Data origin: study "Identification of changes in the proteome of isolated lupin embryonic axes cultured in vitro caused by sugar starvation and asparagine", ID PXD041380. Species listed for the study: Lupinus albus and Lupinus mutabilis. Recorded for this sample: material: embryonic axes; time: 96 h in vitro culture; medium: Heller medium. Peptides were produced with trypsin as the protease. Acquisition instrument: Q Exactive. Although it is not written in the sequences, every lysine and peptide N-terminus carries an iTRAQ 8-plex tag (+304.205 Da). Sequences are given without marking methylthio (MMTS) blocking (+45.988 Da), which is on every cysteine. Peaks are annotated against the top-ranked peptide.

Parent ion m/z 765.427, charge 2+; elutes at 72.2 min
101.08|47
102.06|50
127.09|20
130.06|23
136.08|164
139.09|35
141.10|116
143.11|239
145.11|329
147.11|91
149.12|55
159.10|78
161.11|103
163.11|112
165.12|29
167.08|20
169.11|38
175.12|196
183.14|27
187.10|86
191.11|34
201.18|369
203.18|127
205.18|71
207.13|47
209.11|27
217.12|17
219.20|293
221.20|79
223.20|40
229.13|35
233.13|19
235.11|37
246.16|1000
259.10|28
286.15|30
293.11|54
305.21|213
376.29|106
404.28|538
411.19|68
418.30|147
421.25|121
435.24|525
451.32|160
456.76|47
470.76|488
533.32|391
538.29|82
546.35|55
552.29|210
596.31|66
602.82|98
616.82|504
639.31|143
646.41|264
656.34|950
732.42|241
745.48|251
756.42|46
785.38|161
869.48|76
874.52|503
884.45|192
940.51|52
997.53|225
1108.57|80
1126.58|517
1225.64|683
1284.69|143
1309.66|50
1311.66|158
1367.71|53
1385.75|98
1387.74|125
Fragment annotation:
175.12  y1
246.16  y2
656.34  y6
785.38  y7
884.45  y8
997.53  y9
1126.58  y10
404.28  b1
533.32  b2
646.41  b3
745.48  b4
874.52  b5
1284.69  b9
229.13  y2-NH3
639.31  y6-NH3
1108.57  y10-H2O
376.29  a1
756.42  p-H2O++
411.19  int(PPTD)
305.21  whole tag
Putative peptide: VELVEPPTDAR - 0.99
Modified residues: only the fixed ones
Formula: C60[13C]7H112N17[15N]O22
Calculated monoisotopic mass: 1528.8404 Da
Backbone bonds with an ion: 7 of 10
Residues whose order the peaks leave open: P6-D9